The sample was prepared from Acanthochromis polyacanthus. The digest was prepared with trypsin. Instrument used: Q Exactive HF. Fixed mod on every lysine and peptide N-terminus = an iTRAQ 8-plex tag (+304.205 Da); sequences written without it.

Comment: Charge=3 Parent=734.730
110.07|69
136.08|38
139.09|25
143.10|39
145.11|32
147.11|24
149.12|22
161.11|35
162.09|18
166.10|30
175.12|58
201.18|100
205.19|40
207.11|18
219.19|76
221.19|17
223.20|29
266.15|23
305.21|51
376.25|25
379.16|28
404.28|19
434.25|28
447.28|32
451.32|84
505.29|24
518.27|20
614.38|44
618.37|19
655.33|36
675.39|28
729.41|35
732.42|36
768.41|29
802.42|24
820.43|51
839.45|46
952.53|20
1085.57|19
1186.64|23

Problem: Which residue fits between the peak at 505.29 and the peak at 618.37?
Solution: Measured gap 113.08 versus residue mass 113.08: a match to leucine or isoleucine (L/I).

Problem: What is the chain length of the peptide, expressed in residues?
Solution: The peptide has 17 residues.

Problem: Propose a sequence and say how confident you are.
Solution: EAIDSPVSFLALHNQTR
Confidence: 0.99

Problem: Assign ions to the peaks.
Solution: 110.07 [immonium H], 175.12 [y1], 305.21 [whole tag], 434.25 [b1], 505.29 [b2], 518.27 [y4], 618.37 [b3], 655.33 [y5], 768.41 [y6], 802.42 [b5-H2O], 820.43 [b5], 839.45 [y7], 952.53 [y8], 1085.57 [b8-H2O], 1186.64 [y10]

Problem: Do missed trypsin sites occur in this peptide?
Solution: None present.

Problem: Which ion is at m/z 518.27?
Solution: The ion y4 gives the peak at m/z 518.27; it corresponds to the last 4 residues (NQTR), charge 1+.

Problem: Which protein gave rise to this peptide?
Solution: ATP-dependent helicase RENT1 (A0A3Q1FPW5), residues 529 to 545; number of other genes with the same peptide: 1.

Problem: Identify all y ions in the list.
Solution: y1, y4, y5, y6, y7, y8 and y10.